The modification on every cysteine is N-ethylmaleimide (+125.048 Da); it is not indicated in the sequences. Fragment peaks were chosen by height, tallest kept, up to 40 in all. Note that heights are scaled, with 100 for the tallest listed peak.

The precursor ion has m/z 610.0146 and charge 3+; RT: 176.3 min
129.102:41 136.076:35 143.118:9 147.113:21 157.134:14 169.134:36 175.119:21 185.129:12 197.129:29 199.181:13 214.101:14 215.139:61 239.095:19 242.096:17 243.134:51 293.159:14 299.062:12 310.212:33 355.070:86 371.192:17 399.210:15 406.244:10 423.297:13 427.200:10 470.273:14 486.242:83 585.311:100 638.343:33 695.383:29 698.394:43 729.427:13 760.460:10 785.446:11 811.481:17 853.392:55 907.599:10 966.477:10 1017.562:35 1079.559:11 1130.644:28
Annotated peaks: y5 (585.311); y4 (486.242); a2 (215.139); b2 (243.134); y6 (698.394); Y immonium (136.076); b8 (1017.562); b9 (1130.644); y1 (175.119); y7 (811.481); b3 (371.192); y3 (399.210); y5++ (293.159); y12++ (729.427); y7++ (406.244)
Interpretation: LEQLKLYELLVSHSR
Reliability: 0.99
Mods: none
Molecular formula: C83H138N22O24
Matched intensity: 49%
Backbone bonds with an ion: 8 of 14
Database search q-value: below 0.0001

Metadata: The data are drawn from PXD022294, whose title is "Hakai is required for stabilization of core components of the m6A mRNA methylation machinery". Organism(s): Drosophila melanogaster. Conditions of this sample: strain: S2R+; material: cells; genotype: control knockdown (lacZ dsRNA). Cleavage enzyme: trypsin. For these measurements the instrument was Q Exactive Plus and fragmentation was done by HCD.